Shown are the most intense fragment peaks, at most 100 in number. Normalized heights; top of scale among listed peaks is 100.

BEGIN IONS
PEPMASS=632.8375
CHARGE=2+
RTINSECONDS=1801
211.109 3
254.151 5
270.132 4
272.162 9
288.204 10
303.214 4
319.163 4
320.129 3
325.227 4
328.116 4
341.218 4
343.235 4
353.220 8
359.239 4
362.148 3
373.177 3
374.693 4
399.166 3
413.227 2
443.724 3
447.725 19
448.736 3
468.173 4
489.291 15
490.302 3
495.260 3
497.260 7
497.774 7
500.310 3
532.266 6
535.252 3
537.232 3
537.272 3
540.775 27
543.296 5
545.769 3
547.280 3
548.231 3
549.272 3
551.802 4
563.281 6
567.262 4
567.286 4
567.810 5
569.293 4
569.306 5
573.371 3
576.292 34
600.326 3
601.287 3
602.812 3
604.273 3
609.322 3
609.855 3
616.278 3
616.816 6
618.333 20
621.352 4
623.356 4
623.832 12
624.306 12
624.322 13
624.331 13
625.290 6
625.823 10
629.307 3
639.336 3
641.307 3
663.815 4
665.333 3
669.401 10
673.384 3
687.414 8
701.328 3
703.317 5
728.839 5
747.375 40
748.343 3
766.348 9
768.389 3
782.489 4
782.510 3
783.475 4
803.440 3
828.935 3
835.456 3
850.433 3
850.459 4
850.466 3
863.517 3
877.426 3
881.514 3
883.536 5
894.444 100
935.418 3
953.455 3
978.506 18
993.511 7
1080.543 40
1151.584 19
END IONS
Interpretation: IASVFEEWRK, high, 99%
Formula: C59H89N15O16 | Theoretical neutral mass: 1263.6612 Da | Precursor mass error: -0.6 ppm | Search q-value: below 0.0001 | Measured neutral mass: 1263.660 Da
Fragment matches:
254.15 b3-H2O+
272.16 b3+
303.21 y2+
353.22 b4-H2O+
447.73 y6++
489.29 y3+
497.26 y7++
532.27 y8-NH3++
540.78 y8++
567.29 y9-H2O++
576.29 y9++
600.33 y4-H2O+
618.33 y4+
623.83 parent-H2O++
624.32 parent-NH3++
624.33 parent-H2O++ M+1
747.38 y5+
894.44 y6+
993.51 y7+
1080.54 y8+
1151.58 y9+

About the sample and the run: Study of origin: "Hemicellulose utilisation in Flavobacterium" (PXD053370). The sample derives from Flavobacterium sp. F52. Peptides were produced with trypsin as the protease. Instrument = Orbitrap Fusion.